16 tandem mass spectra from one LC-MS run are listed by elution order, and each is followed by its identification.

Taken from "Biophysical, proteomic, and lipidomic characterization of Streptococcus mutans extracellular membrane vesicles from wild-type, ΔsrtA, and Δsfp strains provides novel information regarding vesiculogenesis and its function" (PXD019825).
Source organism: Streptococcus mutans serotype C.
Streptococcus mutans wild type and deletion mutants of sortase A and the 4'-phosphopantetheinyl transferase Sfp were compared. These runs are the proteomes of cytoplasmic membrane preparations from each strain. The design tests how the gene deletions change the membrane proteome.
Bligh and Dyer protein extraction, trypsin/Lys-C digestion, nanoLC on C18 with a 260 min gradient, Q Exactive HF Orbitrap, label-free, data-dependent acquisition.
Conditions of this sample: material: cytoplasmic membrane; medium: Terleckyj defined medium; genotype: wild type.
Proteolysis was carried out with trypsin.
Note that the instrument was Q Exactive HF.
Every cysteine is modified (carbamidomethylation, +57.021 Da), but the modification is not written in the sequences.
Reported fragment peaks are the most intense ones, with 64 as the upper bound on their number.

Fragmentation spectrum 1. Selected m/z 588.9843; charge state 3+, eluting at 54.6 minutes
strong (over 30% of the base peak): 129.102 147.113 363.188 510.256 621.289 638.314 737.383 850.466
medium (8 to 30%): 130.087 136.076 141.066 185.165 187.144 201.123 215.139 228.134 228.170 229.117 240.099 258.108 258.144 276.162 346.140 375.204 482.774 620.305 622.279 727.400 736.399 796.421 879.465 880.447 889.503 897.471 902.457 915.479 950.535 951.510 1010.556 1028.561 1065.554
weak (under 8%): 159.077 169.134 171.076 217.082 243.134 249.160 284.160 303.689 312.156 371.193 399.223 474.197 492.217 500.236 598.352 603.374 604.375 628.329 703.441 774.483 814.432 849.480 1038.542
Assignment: VKLEQESTLVQFSEK (prob. 99%)
Fragment annotation: 129.102 y1-H2O | 130.087 y1-NH3 | 147.113 y1 | 187.144 TL-CO internal | 215.139 TL internal | 217.082 ES internal | 228.134 VQ internal | 228.170 b2 | 240.099 EQ-H2O internal | 243.134 LE internal | 258.108 EQ internal | 258.144 y2-H2O | 363.188 y3 | 371.193 LEQ internal | 375.204 VQF internal | 500.236 LEQE internal | 510.256 y4 | 598.352 b5 | 620.305 y5-H2O | 621.289 y5-NH3 | 638.314 y5 | 727.400 b6 | 736.399 b13-H2O²⁺ | 737.383 y6 | 796.421 b7-H2O | 814.432 b7 | 850.466 y7 | 897.471 b8-H2O | 915.479 b8 | 951.510 y8 | 1010.556 b9-H2O | 1028.561 b9 | 1038.542 y9

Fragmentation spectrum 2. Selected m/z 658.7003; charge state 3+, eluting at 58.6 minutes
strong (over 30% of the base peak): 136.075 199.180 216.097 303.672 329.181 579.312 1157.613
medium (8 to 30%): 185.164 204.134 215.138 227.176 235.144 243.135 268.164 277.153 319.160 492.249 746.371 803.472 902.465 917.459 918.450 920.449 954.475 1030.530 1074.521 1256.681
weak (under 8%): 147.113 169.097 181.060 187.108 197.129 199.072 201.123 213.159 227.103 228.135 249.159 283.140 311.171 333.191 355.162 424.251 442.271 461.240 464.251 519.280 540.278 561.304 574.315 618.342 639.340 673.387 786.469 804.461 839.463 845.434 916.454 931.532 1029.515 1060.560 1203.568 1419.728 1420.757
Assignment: IISQIYVPEQGKVTVDGK (prob. 99%)
Fragment annotation: 136.075 imm. Y | 147.113 y1 | 187.108 y2-NH3 | 197.129 VP internal | 199.180 a2 | 201.123 IS internal | 204.134 y2 | 216.097 SQ internal | 227.103 PE internal | 227.176 b2 | 249.159 IY-CO internal | 277.153 IY internal | 311.171 ISQ-H2O internal | 319.160 y3 | 329.181 ISQ internal | 355.162 PEQ internal | 424.251 b4-H2O | 442.271 b4 | 519.280 y5 | 540.278 PEQGK internal | 579.312 y11²⁺ | 618.342 y6 | 803.472 y8 | 931.532 y9 | 1060.560 y10 | 1157.613 y11 | 1256.681 y12 | 1419.728 y13

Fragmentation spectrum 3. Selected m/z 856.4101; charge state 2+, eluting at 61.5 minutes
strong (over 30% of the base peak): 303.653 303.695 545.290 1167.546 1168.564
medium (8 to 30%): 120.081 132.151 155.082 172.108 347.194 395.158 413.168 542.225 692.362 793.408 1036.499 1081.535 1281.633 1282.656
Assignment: QAETFVNETFPTAEK (prob. 90%)
Fragment annotation: 120.081 imm. F | 172.108 a2 | 347.194 y3 | 413.168 b4-NH3 | 545.290 y5 | 692.362 y6 | 793.408 y7 | 1036.499 y9 | 1167.546 b10 | 1282.656 y11

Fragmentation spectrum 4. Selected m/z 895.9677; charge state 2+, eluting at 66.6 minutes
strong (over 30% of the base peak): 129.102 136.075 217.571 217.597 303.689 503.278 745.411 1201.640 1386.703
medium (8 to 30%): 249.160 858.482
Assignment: LYQNAEDVINKLQDK (prob. 90%)
Fragment annotation: 129.102 y1-H2O | 136.075 imm. Y | 249.160 a2 | 503.278 y4 | 745.411 y6 | 1201.640 y10 | 1386.703 y12

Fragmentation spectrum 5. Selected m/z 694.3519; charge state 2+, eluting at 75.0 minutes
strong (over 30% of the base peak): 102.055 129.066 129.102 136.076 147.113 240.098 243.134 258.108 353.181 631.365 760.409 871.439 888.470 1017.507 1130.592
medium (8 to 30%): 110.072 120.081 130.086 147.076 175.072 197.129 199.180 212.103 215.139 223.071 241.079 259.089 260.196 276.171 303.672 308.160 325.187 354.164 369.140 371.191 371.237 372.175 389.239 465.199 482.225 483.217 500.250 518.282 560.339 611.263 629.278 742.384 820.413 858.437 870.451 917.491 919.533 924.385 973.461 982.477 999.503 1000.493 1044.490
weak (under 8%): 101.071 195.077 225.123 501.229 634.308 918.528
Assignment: EQLEQELEELK (prob. 99%)
Fragment annotation: 101.071 imm. Q | 102.055 a1 | 129.102 y1-H2O | 130.086 y1-NH3 | 147.113 y1 | 215.139 LE-CO internal | 225.123 LE-H2O internal | 240.098 b2-H2O | 241.079 b2-NH3 | 243.134 LE internal | 258.108 b2 | 260.196 y2 | 353.181 b3-H2O | 354.164 b3-NH3 | 371.191 b3 | 372.175 ELE internal | 389.239 y3 | 482.225 b4-H2O | 500.250 y8-H2O²⁺ | 518.282 y4 | 611.263 b5-NH3 | 631.365 y5 | 760.409 y6 | 870.451 y7-H2O | 871.439 y7-NH3 | 888.470 y7 | 999.503 y8-H2O | 1017.507 y8 | 1130.592 y9

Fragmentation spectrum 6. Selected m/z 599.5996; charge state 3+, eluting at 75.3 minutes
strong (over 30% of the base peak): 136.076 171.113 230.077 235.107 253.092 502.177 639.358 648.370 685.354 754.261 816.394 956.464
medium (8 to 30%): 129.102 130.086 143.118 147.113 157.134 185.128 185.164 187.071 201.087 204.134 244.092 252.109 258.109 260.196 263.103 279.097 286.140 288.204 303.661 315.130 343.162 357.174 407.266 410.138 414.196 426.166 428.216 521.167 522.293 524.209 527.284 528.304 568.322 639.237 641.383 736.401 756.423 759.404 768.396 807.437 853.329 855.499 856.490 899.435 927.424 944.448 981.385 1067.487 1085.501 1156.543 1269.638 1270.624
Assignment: HDPSSDDVQMYDFLK (prob. 99%)
Fragment annotation: 129.102 y1-H2O | 130.086 y1-NH3 | 136.076 imm. Y | 147.113 y1 | 204.134 y3²⁺ | 253.092 b2 | 260.196 y2 | 343.162 DVQ internal | 407.266 y3 | 410.138 MYD internal | 426.166 YDF internal | 502.177 PSSDD internal | 522.293 y4 | 524.209 b5 | 639.237 b6 | 685.354 y5 | 754.261 b7 | 816.394 y6 | 853.329 b8 | 927.424 y7-NH3 | 944.448 y7 | 981.385 b9
Further peaks fit a co-eluting peptide: LGADAVIAEGMEAGGHIGK, 3+, precursor 599.30. Ions: 171.113 b2 | 357.174 b4 | 428.216 b5 | 527.284 b6 | 568.322 y6 | 639.358 y7 | 768.396 y8 | 899.435 y9 | 956.464 y10 | 1085.501 y11 | 1156.543 y12

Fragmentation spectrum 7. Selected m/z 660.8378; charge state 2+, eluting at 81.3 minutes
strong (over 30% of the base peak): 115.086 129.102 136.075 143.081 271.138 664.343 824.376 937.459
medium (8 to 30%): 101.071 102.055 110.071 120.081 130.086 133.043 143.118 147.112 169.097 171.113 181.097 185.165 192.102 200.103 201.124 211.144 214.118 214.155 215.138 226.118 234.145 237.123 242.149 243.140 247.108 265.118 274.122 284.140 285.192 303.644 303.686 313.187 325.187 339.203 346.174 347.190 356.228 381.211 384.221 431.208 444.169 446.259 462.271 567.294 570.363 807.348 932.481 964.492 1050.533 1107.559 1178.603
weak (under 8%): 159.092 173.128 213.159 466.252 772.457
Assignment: AAAGIICPWFSK (prob. 90%)
Fragment annotation: 115.086 a2 | 120.081 imm. F | 129.102 y1-H2O | 130.086 y1-NH3 | 133.043 imm. C(cam) | 143.081 b2 | 143.118 GI-CO internal | 147.112 y1 | 159.092 imm. W | 171.113 GI internal | 200.103 AAG internal | 214.118 b3 | 234.145 y2 | 242.149 AGI internal | 271.138 b4 | 274.122 IC internal | 284.140 PW internal | 313.187 AAGI internal | 356.228 a5 | 381.211 y3 | 384.221 b5 | 431.208 PWF internal | 444.169 CPW internal | 567.294 y4 | 664.343 y5 | 807.348 y6-NH3 | 824.376 y6 | 937.459 y7 | 1050.533 y8 | 1107.559 y9 | 1178.603 y10
Further peaks fit a co-eluting peptide: YTVLGDPTEACLNVVAEK, 3+, precursor 660.33. Ions: 265.118 b2 | 347.190 y3 | 446.259 y4 | 772.457 y7 | 932.481 y8

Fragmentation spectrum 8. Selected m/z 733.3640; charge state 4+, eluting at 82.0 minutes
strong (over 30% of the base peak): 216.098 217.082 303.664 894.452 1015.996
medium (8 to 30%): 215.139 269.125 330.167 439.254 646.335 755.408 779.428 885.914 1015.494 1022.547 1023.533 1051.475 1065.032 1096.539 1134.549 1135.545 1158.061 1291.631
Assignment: ASQSEISVVNQEHEQEIKDYIDQIK (prob. 90%)
Fragment annotation: 269.125 b3-H2O | 330.167 SEI internal | 779.428 y6 | 885.914 y14-NH3²⁺ | 894.452 y7 | 1015.494 b10 | 1022.547 y8 | 1065.032 y17²⁺ | 1158.061 b20²⁺

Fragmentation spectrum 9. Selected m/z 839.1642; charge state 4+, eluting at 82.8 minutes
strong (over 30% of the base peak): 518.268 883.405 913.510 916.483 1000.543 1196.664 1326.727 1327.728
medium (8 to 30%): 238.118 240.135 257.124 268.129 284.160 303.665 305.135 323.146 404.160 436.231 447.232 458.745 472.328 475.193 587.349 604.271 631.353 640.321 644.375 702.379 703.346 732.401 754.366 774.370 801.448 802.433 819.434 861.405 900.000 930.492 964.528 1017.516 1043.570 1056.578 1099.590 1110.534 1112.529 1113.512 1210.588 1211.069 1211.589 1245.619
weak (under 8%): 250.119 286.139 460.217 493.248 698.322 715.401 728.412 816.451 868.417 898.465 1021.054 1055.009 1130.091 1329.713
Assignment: NAHIGFNEPGTAFSSQTHLVDLTPSTIAANSR (prob. 90%)
Fragment annotation: 257.124 AAN internal | 268.129 TPS-H2O internal | 286.139 TPS internal | 305.135 b3-H2O | 323.146 b3 | 436.231 b4 | 447.232 y4 | 458.745 y9²⁺ | 493.248 b5 | 518.268 y5 | 631.353 y6 | 640.321 b6 | 732.401 y7 | 754.366 b7 | 819.434 y8 | 883.405 b8 | 898.465 y9-H2O | 916.483 y9 | 1055.009 b20²⁺ | 1112.529 b21²⁺ | 1210.588 b23-H2O²⁺ | 1211.069 b23-NH3²⁺

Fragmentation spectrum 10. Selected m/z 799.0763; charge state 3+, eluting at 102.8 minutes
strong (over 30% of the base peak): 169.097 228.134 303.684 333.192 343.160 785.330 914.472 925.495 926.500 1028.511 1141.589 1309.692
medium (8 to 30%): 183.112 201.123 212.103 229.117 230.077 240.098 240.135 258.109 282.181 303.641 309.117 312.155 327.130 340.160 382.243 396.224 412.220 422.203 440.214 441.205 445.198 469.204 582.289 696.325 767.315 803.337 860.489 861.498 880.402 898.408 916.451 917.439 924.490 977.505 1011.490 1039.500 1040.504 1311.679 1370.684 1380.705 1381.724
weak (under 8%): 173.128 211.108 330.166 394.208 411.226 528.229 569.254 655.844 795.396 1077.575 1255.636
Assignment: EQSLEDTIVAPAINPNQEIWK (prob. 90%)
Fragment annotation: 240.098 b2-H2O | 240.135 APA internal | 258.109 b2 | 282.181 PAI internal | 312.155 SLE-H2O internal | 327.130 b3-H2O | 330.166 SLE internal | 333.192 y2 | 340.160 PNQ internal | 396.224 PAIN internal | 440.214 b4-H2O | 441.205 b4-NH3 | 469.204 PNQE internal | 569.254 b5-H2O | 582.289 PNQEI internal | 785.330 b7-H2O | 803.337 b7 | 898.408 b8-H2O | 914.472 y7 | 1011.490 y8-NH3 | 1028.511 y8 | 1141.589 y9 | 1309.692 y11 | 1380.705 y12

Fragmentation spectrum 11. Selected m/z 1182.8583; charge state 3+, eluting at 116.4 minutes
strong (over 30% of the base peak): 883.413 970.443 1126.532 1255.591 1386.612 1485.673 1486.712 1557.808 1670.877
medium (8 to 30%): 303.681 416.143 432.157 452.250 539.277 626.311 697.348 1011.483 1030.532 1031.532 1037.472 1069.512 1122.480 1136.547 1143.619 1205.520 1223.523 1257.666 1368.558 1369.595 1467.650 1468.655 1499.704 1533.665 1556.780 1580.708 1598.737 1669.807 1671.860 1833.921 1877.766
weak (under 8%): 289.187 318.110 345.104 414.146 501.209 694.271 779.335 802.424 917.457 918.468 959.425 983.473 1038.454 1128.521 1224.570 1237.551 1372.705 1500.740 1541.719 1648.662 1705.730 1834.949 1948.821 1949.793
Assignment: EGYPIFDHYTYVIAGDGDFMEGVSGEASSYAAK (prob. 99%)
Fragment annotation: 289.187 y3 | 318.110 MEG internal | 345.104 GDGD internal | 452.250 y4 | 539.277 y5 | 626.311 y6 | 697.348 y7 | 883.413 y9 | 959.425 b8 | 970.443 y10 | 1069.512 y11 | 1122.480 b9 | 1126.532 y12 | 1205.520 b10-H2O | 1223.523 b10 | 1237.551 y13-H2O | 1255.591 y13 | 1369.595 y14-NH3 | 1386.612 b11 | 1467.650 b12-H2O | 1485.673 b12 | 1533.665 y15 | 1541.719 y29-H2O²⁺ | 1598.737 b13 | 1669.807 b14 | 1705.730 y17 | 1877.766 y19 | 1948.821 y20
Further peaks fit a co-eluting peptide: GGMADVYLANDLILDNEEVAIK, 2+, precursor 1182.10. Ions: 802.424 y7 | 917.457 y8 | 1030.532 y9 | 1143.619 y10

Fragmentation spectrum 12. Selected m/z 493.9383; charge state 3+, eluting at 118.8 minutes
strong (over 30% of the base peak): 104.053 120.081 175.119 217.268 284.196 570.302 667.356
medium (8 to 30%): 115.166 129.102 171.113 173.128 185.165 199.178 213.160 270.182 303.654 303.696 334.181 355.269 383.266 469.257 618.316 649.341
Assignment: IGLVIADMPTFFR (prob. 99%)
Fragment annotation: 104.053 imm. M | 120.081 imm. F | 171.113 b2 | 175.119 y1 | 185.165 LV-CO internal | 213.160 LV internal | 270.182 GLV internal | 284.196 b3 | 334.181 y5²⁺ | 355.269 a4 | 383.266 b4 | 469.257 y3 | 570.302 y4 | 649.341 y5-H2O | 667.356 y5

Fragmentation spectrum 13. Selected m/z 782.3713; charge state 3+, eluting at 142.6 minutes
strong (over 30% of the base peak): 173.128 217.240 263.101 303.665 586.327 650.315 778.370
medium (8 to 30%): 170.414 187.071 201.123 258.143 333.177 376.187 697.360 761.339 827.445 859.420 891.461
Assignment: FDLLTGMVGEFDELQGIM[+15.9949]GEK (prob. 90%)
Fragment annotation: 258.143 y2-H2O | 263.101 b2 | 333.177 y3 | 376.187 b3 | 650.315 y6 | 761.339 y7-NH3 | 778.370 b7 | 891.461 y8

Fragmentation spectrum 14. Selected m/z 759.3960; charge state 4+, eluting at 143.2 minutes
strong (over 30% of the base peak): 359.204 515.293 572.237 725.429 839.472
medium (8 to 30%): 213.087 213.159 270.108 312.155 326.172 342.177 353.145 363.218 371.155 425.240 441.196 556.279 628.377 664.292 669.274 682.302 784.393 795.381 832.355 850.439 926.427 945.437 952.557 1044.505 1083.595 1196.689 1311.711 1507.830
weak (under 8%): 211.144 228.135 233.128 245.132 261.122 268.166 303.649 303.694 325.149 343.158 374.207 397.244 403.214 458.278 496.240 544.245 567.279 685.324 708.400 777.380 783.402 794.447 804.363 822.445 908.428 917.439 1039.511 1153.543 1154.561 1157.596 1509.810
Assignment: IVPVEDMPYLPDGTPVDIMLNPLGVPSR (prob. 99%)
Fragment annotation: 211.144 LP internal | 213.087 PD internal | 213.159 b2 | 228.135 LN internal | 233.128 PY-CO internal | 245.132 IM internal | 261.122 PY internal | 268.166 PLG internal | 270.108 PDG internal | 312.155 PVD internal | 326.172 PVE internal | 342.177 y3-NH3 | 359.204 y3 | 363.218 y7²⁺ | 371.155 PDGT internal | 374.207 PYL internal | 425.240 VPVE internal | 441.196 PVED internal | 515.293 y5 | 556.279 PVDIM internal | 567.279 PDGTPV internal | 572.237 PVEDM internal | 628.377 y6 | 708.400 y7-NH3 | 725.429 y7 | 784.393 b7 | 822.445 y8-NH3 | 839.472 y8 | 952.557 y9 | 1044.505 b9 | 1083.595 y10 | 1157.596 b10 | 1196.689 y11 | 1311.711 y12 | 1507.830 y14

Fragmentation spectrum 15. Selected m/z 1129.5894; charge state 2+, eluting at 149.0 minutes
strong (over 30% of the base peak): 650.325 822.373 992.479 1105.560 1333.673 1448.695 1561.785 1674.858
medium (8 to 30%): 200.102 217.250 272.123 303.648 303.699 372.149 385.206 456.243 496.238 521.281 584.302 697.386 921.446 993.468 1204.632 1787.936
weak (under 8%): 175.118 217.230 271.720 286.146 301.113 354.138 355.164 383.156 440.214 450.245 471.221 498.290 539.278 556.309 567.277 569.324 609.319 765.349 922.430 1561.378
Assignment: AQGDVLILDEVLAVGDEAFQR (prob. 99%)
Fragment annotation: 175.118 y1 | 200.102 b2 | 272.123 GDV internal | 286.146 y2-NH3 | 301.113 QGD internal | 354.138 b4-H2O | 372.149 b4 | 385.206 GDVL internal | 450.245 y3 | 471.221 b5 | 521.281 y4 | 556.309 a6 | 567.277 b6-NH3 | 584.302 b6 | 650.325 y5 | 697.386 b7 | 765.349 y6 | 822.373 y7 | 921.446 y8 | 992.479 y9 | 1105.560 y10 | 1204.632 y11 | 1333.673 y12 | 1448.695 y13 | 1561.785 y14 | 1674.858 y15 | 1787.936 y16

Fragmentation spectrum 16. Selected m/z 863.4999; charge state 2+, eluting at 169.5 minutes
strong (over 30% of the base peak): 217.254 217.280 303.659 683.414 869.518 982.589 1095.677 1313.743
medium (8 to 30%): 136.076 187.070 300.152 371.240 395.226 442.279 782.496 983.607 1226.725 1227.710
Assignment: EGLLSMLLSVLQAPVR (prob. 99%)
Fragment annotation: 187.070 b2 | 300.152 b3 | 371.240 y3 | 395.226 b4-H2O | 442.279 y4 | 683.414 y6 | 782.496 y7 | 869.518 y8 | 982.589 y9 | 1095.677 y10 | 1226.725 y11 | 1313.743 y12